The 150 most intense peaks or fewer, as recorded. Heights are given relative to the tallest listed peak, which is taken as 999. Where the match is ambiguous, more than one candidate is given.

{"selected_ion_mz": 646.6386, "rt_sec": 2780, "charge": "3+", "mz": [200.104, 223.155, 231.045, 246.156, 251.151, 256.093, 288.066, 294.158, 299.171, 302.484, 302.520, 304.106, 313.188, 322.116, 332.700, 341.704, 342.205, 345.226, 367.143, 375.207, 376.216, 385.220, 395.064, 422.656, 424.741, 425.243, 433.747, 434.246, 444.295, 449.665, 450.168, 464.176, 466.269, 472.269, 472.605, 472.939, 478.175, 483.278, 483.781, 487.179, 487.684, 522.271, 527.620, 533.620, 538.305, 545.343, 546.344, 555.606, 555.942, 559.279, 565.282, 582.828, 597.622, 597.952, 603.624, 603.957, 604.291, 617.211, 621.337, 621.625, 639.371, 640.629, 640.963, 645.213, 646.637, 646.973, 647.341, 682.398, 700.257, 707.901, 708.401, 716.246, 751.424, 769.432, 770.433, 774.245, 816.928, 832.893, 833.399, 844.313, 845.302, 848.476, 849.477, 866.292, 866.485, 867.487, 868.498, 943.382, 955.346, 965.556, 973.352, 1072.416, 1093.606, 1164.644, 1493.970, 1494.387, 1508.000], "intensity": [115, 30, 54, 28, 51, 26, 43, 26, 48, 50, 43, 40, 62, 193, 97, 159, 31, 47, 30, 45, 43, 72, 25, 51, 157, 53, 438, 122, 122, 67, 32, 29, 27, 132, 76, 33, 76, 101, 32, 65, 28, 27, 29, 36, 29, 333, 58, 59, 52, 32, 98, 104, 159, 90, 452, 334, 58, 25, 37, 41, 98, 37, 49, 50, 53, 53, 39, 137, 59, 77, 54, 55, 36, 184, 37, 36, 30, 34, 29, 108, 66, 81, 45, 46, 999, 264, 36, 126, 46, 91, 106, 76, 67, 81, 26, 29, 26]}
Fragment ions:
246.156	y2 +AR
345.226	y3 +V
444.295	y4 +V
545.343	y5 +T
682.398	y6 +H
341.704	y6²⁺
769.432	y7 +S
385.220	y7²⁺
866.485	y8 +P
433.747	y8²⁺
965.556	y9 +V
483.278	y9²⁺
1093.606	y10 +Q
1164.644	y11 +A
582.828	y11²⁺
639.371	y12²⁺ +L
707.901	y13²⁺ +H
472.269	y13³⁺
845.302	b5
973.352	b6 +Q
487.179	b6²⁺
1072.416	b7 +V
332.700	y6-H2O²⁺
751.424	y7-H2O
376.216	y7-H2O²⁺
848.476	y8-H2O
424.741	y8-H2O²⁺
538.305	y10-H2O²⁺
955.346	b6-H2O
478.175	b6-H2O²⁺
640.629	p-H2O³⁺
640.963	p-NH3³⁺
646.637	p³⁺
200.104	int. AQ
223.155	int. HL-CO
251.151	int. HL
299.171	int. AQV
313.188	int. LAQ
522.271	int. PSHTV
621.337	int. PSHTVV
342.205	y6²⁺ iso1
425.243	y8-H2O²⁺ iso1
434.246	y8²⁺ iso1
472.605	y13³⁺ iso1
472.939	y13³⁺ iso2
483.781	y9²⁺ iso1
487.684	b6²⁺ iso1
546.344	y5 iso1
646.973	p³⁺ iso1
708.401	y13²⁺ iso1
770.433	y7 iso1
849.477	y8-H2O iso1
867.487	y8 iso1
868.498	y8 iso2
Proposed peptides: {"DC[Glutathione]HLAQVPSHTVVAR": 0.90}
Modified residues: glutathionylation on C2 | Chemical formula: C79H128N26O27S2 | Theoretical neutral mass: 1936.8884 Da | Matched intensity: 65% | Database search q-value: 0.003 | From protein: Serotransferrin (TF, P02787) | Protein's organism: Homo sapiens

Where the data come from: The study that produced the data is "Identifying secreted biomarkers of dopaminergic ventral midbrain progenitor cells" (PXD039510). This sample is of Homo sapiens origin. Sample conditions: method: label-free LC-MS/MS, Q Exactive HF-X. Digestion was done with trypsin. The fragments were produced by HCD.